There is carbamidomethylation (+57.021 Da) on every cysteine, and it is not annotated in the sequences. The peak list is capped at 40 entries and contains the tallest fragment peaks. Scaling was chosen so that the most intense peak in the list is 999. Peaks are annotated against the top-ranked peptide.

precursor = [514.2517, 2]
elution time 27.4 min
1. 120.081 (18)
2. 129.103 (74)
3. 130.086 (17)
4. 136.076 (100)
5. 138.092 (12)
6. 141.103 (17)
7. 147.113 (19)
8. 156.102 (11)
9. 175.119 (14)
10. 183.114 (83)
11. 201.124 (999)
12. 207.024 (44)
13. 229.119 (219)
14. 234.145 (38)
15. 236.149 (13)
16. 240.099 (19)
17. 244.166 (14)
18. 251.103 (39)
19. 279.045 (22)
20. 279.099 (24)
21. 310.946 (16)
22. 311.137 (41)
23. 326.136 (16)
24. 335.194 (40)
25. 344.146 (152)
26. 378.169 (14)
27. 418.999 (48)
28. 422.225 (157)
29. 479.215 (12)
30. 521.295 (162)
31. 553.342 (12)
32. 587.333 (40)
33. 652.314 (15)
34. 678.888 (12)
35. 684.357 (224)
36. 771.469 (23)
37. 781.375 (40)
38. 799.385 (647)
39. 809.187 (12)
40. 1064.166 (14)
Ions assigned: 129.10: y1-H2O; 130.09: y1-NH3; 136.08: imm(Y); 147.11: y1; 201.12: a2; 229.12: b2; 234.15: y2; 251.10: int. DY-CO; 279.10: int. DY; 326.14: b3-H2O; 335.19: y3; 344.15: b3; 378.17: int. DYV; 422.23: y4; 521.30: y5; 684.36: y6; 781.38: y7-H2O; 799.39: y7
Best hit: DLDYVSTSK
ID confidence: near certain
Calculated mass: 1026.4870 Da
Precursor mass error: +1.8 ppm
Share of listed intensity explained: 85%
Backbone bonds with an ion: 7 of 8
Protein: Kinesin-like protein KIF9 (KIF9, Q9HAQ2)
Position in protein: 521-529

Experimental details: organism=Homo sapiens. Proteins were digested with trypsin. Fragmentation by HCD.